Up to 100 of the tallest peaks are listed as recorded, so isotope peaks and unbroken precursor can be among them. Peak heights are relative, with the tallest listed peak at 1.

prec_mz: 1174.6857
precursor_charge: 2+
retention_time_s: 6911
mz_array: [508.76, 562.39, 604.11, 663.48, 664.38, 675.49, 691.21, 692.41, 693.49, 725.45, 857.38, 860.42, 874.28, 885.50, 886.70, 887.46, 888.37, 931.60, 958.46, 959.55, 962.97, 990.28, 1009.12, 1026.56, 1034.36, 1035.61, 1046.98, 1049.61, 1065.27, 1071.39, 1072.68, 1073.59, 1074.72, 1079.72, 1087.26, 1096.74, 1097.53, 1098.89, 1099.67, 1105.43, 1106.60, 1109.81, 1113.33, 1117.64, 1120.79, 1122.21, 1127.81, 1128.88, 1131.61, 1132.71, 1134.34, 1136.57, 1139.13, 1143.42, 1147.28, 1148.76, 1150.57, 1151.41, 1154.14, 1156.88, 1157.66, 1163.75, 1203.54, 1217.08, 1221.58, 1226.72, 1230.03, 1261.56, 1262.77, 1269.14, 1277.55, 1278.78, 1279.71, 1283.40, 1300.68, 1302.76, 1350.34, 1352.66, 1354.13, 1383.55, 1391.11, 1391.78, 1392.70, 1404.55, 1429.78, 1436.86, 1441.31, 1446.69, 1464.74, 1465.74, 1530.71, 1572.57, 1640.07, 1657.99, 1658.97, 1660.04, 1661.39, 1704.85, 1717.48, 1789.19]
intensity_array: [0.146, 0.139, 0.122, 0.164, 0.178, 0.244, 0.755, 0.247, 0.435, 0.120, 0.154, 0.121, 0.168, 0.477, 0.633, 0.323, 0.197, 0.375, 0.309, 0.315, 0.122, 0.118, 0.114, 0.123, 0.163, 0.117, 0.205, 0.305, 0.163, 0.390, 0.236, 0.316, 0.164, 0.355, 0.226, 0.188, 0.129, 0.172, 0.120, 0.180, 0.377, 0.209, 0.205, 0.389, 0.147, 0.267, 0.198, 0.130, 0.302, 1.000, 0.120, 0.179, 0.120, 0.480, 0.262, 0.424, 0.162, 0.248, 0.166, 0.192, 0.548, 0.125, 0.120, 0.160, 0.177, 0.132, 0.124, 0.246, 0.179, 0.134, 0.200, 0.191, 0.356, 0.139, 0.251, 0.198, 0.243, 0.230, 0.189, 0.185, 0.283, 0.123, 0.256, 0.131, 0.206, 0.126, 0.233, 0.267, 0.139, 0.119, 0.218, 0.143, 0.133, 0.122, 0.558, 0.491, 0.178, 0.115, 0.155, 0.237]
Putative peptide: [Acetyl]-AGYK[TMT6plex]PVAIQTYPILGEK[TMT6plex], probability 0.98
Modified residues: acetylation on the N-terminus, a TMT 6/10/11-plex tag on K4 and a TMT 6/10/11-plex tag on K17
Chemical formula: C105[13C]8H180N22[15N]2O29
Share of listed intensity explained: 14%
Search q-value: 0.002
Taxon: Homo sapiens
Measured neutral mass: 2347.357 Da
Order not shown by the fragments: A1-K4, P5-A7, Q9-T10, P12-I13, G15-K17
Fragment annotation: 691.21: b_4; 885.50: y_6; 1071.39: b_8; 958.46: b_7; 1446.69: b_11-NH3; 1300.68: b_10; 692.41: b_4+i; 675.49: y_4; 1277.55: y_9; 562.39: y_3; 1657.99: y_13

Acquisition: The biological source of the sample is Homo sapiens. Experimental condition: fraction: 18. Digestion was done with trypsin. Acquired on Orbitrap Fusion Lumos with CID. Low-resolution MS/MS; allow 0.5 m/z on fragment masses.